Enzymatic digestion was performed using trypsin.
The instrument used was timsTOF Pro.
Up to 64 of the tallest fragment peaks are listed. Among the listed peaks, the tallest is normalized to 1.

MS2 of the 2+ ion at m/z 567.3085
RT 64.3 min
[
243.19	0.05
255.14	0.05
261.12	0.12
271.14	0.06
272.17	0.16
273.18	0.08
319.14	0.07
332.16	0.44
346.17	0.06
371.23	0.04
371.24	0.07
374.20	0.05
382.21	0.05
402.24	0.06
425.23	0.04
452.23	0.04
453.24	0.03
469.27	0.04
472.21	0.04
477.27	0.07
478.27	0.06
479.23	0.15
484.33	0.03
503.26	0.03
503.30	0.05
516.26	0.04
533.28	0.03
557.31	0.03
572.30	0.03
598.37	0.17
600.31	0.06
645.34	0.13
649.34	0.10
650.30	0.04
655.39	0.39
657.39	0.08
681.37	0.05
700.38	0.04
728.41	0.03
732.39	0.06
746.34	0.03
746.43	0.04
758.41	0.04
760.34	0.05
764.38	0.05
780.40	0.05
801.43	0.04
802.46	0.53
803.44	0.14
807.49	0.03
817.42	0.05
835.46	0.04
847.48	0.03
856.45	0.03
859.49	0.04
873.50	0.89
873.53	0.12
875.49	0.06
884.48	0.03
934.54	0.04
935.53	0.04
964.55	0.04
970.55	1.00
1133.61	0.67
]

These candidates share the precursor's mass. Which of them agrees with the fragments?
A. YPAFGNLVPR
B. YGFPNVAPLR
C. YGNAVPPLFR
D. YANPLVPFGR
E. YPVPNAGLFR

Select A (YPAFGNLVPR). Totals of matched b and y ions: 12 for A, 1 for B, 1 for C, 1 for D and 3 for E.

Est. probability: 99%
Identified fragments: y2+ = 272.17 | y3+ = 371.24 | y4+ = 484.33 | y5+ = 598.37 | y6+ = 655.39 | y7+ = 802.46 | y8+ = 873.50 | y9+ = 970.55 | b2+ = 261.12 | b3+ = 332.16 | b4+ = 479.23 | b6+ = 650.30 | y2-NH3+ = 255.14 | y8-NH3+ = 856.45 | y9-NH3++ = 477.27 | b7-NH3+ = 746.34 | precursor+ = 1133.61 | internal FGN = 319.14 | internal PAFGNL = 600.31